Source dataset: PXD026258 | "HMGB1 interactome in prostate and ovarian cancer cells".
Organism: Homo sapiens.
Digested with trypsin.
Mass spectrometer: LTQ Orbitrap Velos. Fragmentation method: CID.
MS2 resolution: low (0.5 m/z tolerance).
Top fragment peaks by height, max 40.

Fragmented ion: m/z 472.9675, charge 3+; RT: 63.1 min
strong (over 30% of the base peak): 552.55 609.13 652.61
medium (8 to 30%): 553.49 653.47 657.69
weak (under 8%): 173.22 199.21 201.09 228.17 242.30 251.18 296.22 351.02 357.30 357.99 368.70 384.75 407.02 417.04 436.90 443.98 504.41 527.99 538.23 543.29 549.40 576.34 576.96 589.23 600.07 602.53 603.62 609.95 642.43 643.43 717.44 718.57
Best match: ISIPAFSVTLIKK
How sure: 99%
Modifications: none
Monoisotopic mass: 1415.8752 Da
Precursor error: +3.9 ppm
Matched intensity: 72%
Bond coverage: 4 of 12
Precursor neutral mass: 1415.881 Da
Ion assignments: b2 at 201.09, b3-H2O at 296.22, y10^3 at 368.70, y10^2 at 552.55, y5 at 602.53, y11^2 at 609.13, y12^2 at 652.61